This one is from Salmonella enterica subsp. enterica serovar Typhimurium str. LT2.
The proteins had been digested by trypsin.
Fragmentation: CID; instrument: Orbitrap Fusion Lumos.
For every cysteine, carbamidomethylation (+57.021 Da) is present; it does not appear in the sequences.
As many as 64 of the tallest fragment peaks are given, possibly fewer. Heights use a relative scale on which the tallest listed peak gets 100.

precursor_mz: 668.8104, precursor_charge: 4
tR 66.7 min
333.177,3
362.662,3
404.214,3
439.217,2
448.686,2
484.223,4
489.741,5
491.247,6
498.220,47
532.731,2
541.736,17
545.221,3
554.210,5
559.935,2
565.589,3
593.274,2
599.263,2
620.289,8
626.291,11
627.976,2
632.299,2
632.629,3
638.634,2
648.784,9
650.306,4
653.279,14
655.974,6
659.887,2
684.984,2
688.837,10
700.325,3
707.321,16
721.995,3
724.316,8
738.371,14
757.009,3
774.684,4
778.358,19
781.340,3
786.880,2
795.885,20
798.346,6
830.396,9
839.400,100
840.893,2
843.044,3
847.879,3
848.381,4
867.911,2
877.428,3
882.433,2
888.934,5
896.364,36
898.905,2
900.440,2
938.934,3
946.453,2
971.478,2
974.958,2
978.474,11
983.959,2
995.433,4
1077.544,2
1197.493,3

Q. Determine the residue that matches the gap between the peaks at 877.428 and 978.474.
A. A gap of 101.046 fits threonine (T), residue mass 101.048.

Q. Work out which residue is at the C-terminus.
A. K = lysine.

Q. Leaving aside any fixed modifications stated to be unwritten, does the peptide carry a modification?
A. Nope.

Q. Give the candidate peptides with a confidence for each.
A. CYMVVAGDVSDVNNAVTVASESAGEK
Assignment confidence: very high

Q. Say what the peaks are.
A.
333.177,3 [y3+]
362.662,3 [unknown]
404.214,3 [y4+]
439.217,2 [y9++]
448.686,2 [unknown]
484.223,4 [unknown]
489.741,5 [y10++]
491.247,6 [y5+]
498.220,47 [unknown]
532.731,2 [unknown]
541.736,17 [unknown]
545.221,3 [unknown]
554.210,5 [b4+]
559.935,2 [unknown]
565.589,3 [unknown]
593.274,2 [unknown]
599.263,2 [unknown]
620.289,8 [y6+]
626.291,11 [unknown]
627.976,2 [unknown]
632.299,2 [unknown]
632.629,3 [unknown]
638.634,2 [unknown]
648.784,9 [unknown]
650.306,4 [unknown]
653.279,14 [b5+]
655.974,6 [unknown]
659.887,2 [unknown]
684.984,2 [unknown]
688.837,10 [y14++]
700.325,3 [unknown]
707.321,16 [y7+]
721.995,3 [unknown]
724.316,8 [b6+]
738.371,14 [y15++]
757.009,3 [unknown]
774.684,4 [unknown]
778.358,19 [y8+]
781.340,3 [b7+]
786.880,2 [y16-H2O++]
795.885,20 [y16++]
798.346,6 [unknown]
830.396,9 [y17-H2O++]
839.400,100 [y17++]
840.893,2 [unknown]
843.044,3 [unknown]
847.879,3 [unknown]
848.381,4 [unknown]
867.911,2 [unknown]
877.428,3 [y9+]
882.433,2 [unknown]
888.934,5 [y18++]
896.364,36 [b8+]
898.905,2 [unknown]
900.440,2 [unknown]
938.934,3 [unknown]
946.453,2 [y19++]
971.478,2 [unknown]
974.958,2 [y20++]
978.474,11 [y10+]
983.959,2 [unknown]
995.433,4 [b9+]
1077.544,2 [y11+]
1197.493,3 [b11+]

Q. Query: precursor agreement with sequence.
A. The error is +0.7 ppm, given a calculated m/z of 668.8099.